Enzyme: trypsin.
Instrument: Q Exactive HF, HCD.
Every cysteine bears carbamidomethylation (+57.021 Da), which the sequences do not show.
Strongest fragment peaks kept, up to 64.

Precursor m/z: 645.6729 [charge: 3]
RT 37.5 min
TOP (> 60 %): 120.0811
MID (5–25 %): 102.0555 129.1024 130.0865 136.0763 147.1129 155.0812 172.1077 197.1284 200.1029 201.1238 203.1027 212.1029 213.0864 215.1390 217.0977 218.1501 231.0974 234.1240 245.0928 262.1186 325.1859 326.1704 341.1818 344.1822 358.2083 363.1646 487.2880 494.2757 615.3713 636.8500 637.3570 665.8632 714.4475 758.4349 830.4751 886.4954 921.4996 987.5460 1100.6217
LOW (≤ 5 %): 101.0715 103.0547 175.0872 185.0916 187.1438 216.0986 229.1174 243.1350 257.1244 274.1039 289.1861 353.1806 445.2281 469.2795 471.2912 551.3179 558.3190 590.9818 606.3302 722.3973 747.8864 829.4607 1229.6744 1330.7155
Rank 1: FNTELTELTGDVKPTAAK
Estimated probability: 0.99
Other candidates: n/a
Mods: none
Formula: C85H139N21O30
Monoisotopic mass: 1933.9997 Da
Backbone bonds with an ion: 14 of 17
Measured neutral mass: 1933.997 Da
Order taken from the database: F1-N2, G10-D11, P14-T15
Peak annotations:
mz,ion
102.0555,imm. E
120.0811,imm. F
129.1024,y1-18
130.0865,y1-17
147.1129,y1
187.1438,int(LT-28)
197.1284,int(LT-18)
201.1238,y2-17
203.1027,int(TE-28)
213.0864,int(TE-18)
215.1390,int(LT)
216.0986,int(NT)
218.1501,y2
231.0974,int(TE)
234.1240,a2
243.1350,int(EL)
245.0928,b2-17
262.1186,b2
274.1039,int(TGD)
289.1861,y3
326.1704,int(TEL-18)
341.1818,int(PTAA)
344.1822,int(TEL)
363.1646,b3
445.2281,int(TELT)
469.2795,y5-18
487.2880,y5
494.2757,y10^2
606.3302,y12-18^2
615.3713,y6
665.8632,y13^2
714.4475,y7
722.3973,y14^2
886.4954,y9
987.5460,y10
1100.6217,y11
1229.6744,y12
1330.7155,y13